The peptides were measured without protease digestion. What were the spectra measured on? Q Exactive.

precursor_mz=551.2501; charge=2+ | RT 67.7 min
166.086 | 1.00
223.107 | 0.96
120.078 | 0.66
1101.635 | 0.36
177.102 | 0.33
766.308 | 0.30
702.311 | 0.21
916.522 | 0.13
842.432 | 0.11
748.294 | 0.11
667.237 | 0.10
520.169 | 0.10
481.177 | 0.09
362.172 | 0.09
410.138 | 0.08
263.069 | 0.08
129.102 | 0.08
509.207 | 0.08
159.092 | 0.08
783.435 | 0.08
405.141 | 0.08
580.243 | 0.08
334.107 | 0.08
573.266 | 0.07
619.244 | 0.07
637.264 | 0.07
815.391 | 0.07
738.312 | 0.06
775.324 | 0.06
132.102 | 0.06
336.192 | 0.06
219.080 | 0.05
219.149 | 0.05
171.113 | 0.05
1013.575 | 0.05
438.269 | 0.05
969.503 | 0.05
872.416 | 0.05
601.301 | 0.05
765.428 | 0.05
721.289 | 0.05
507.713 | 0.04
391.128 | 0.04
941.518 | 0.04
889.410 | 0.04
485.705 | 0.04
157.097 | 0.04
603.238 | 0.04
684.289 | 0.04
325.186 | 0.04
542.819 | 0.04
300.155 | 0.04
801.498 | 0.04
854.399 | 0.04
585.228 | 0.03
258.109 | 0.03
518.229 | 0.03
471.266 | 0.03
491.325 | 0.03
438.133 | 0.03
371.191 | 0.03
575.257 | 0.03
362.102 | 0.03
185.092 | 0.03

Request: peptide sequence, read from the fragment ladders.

Precursor: m/z 551.2501; charge: 2+; neutral mass: 1100.486 Da.

Start at 19.018 (water plus a proton) and follow the y series from the C-terminus:
y1 166.086: +147.068 = F
y2 223.107: +57.021 = G
y3 336.192: +113.085 = L/I
Last y ion to whole peptide (MH+): 765.30 = a stretch that the mass alone does not identify

b ions read from the N-terminal end; the starting point is a proton (1.007):
b? 362.172: +361.165 = a stretch that the mass alone does not identify
b? 509.207: +147.035 = M(+15.99)
b? 580.243: +71.036 = A
b? 637.264: +57.021 = G
b? 766.308: +129.044 = E
Remaining mass between the last b ion and MH+ - H2O: 317.17 = a stretch that the mass alone does not identify

Together the steps give <gap 361.165>M(ox)AGELGF, with each open stretch written as its mass. L stands for leucine or isoleucine, which have the same mass.

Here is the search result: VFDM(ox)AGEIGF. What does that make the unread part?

361.165 = VFD (calculated 361.164)
Peptide mass: 1100.485 Da (calculated).

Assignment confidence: secure, 99%
Fragment ions: 120.078 imm. F, 166.086 y1, 171.113 int IG, 219.080 int M(ox)A, 219.149 a2, 223.107 y2, 258.109 int AGE, 263.069 int DM(ox), 300.155 int GEI, 334.107 int DM(ox)A, 336.192 y3, 362.172 b3, 371.191 int AGEI, 391.128 int DM(ox)AG, 405.141 int M(ox)AGE, 410.138 int FDM(ox), 481.177 int FDM(ox)A, 509.207 b4, 573.266 b6-CH4SO, 580.243 b5, 637.264 b6, 702.311 b7-CH4SO, 738.312 a7, 748.294 b7-H2O, 766.308 b7, 815.391 b8-CH4SO, 872.416 b9-CH4SO